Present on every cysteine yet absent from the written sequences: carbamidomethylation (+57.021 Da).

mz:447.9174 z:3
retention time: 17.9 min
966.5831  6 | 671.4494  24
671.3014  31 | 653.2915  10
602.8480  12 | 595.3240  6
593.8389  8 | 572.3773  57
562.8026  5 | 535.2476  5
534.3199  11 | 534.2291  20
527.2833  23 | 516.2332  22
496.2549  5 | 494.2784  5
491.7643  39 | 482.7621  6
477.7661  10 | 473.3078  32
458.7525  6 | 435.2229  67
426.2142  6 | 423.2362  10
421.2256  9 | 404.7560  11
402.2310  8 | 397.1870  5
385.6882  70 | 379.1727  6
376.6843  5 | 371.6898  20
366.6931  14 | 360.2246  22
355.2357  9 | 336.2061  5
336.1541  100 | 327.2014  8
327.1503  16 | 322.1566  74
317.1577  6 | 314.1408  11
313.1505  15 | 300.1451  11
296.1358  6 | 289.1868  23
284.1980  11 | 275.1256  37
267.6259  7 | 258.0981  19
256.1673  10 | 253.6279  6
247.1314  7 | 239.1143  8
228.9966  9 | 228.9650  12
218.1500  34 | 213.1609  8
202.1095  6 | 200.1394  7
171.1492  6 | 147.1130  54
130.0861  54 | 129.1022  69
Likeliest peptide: HHTGTHVVLAAAK
Match probability: 0.99
PTMs: none; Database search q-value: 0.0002
Annotation:
y1-H2O 129.1022
y1-NH3 130.0861
y1 147.1130
y2-H2O 200.1394
int VL 213.1609
y2 218.1500
int HT 239.1143
a2 247.1314
int LAA 256.1673
b5 2+ 267.6259
b2 275.1256
int VLA 284.1980
y3 289.1868
int HTG 296.1358
b6-H2O 2+ 327.1503
int LAAA 327.2014
b6 2+ 336.1541
int HVV 336.2061
int VLAA 355.2357
y4 360.2246
b7-H2O 2+ 376.6843
b7 2+ 385.6882
y12 3+ 402.2310
y8 2+ 404.7560
b8-H2O 2+ 426.2142
b8 2+ 435.2229
y5 473.3078
b9-H2O 2+ 482.7621
b9 2+ 491.7643
b5-H2O 516.2332
b10 2+ 527.2833
y11 2+ 534.3199
b11 2+ 562.8026
y6 572.3773
y12-H2O 2+ 593.8389
y12 2+ 602.8480
b6-H2O 653.2915
b6 671.3014
y7 671.4494
y10 966.5831

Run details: Recorded for this sample: organism: Metallosphaera javensis and Candidatus Micrarchaeota ARM-1; material: whole cells; treatment: co-culture with symbiont ARM-1. Digested with trypsin. These are HCD spectra acquired on Orbitrap Exploris 480.